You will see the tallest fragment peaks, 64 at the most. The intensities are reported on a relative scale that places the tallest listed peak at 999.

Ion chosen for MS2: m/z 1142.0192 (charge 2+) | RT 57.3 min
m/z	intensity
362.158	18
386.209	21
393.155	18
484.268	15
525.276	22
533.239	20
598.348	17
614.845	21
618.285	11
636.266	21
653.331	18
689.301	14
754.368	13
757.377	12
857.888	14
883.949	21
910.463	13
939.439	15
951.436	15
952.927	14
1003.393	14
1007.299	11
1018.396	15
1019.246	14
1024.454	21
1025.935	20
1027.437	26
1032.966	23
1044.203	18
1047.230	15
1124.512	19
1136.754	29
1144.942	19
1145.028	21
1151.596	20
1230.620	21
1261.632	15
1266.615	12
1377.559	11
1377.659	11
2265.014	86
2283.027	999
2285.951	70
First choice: NYTQEYM(+15.99)ADQLGVTQAGYSK (very likely, 90%)
Modified residues: oxidation on M7
Monoisotopic mass: 2282.0161 Da
Precursor mass error: +3.4 ppm
Share of listed intensity explained: 61%
Backbone bonds with an ion: 8 of 19
Fragment matches: p 2283.027 | y5 525.276 | b5 636.266 | y11 1151.596 | y6 653.331 | y17^2+ 952.927 | y7 754.368 | y9 910.463 | y12 1266.615

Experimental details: The sample under study is from Flavobacterium johnsoniae. Conditions of this sample: medium: CYE medium. Proteolysis was carried out with trypsin. Recorded on timsTOF Pro.